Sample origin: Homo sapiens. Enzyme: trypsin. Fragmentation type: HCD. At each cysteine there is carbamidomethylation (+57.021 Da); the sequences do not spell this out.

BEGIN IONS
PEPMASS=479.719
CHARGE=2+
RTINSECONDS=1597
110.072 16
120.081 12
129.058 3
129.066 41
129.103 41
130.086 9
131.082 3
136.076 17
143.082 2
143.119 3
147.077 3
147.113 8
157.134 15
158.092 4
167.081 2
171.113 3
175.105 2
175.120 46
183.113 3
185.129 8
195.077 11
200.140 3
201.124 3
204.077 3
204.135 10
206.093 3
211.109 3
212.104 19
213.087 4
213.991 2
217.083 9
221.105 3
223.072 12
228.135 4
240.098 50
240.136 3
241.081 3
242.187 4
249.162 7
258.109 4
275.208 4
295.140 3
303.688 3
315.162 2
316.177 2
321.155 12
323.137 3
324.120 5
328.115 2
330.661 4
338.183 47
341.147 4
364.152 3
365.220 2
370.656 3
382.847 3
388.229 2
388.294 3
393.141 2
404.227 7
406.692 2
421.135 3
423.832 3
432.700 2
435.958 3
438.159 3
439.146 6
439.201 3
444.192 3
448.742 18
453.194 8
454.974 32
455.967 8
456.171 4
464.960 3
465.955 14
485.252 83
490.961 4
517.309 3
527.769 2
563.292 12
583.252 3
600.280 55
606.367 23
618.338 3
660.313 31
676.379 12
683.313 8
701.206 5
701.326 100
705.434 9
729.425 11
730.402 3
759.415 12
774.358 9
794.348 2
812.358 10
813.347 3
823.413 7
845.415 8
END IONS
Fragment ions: y1 +R 175.120; y2 +Y 338.183; y3 +F 485.252; y4 +D 600.280; y5 +T 701.326; b2 +EQ 258.109; y1-17 158.092; y2-17 321.155; y4-17 583.252; y5-18 683.313; y6-17 812.358; b2-18 240.098; b2-17 241.081; b3-18 341.147; b4-18 456.171; int TD 217.083; int TDF 364.152; immonium F 120.081; immonium Y 136.076
Leading candidate: EQTDFYR
Estimated probability: 0.99
Modified residues: none; Calculated mass: 957.4192 Da; Matched intensity: 45%; Source protein: Chromodomain-helicase-DNA-binding protein 8 (CHD8, Q9HCK8); Position in protein: 1802-1808; Observed mass: 957.423 Da; Order not shown by the fragments: E1-Q2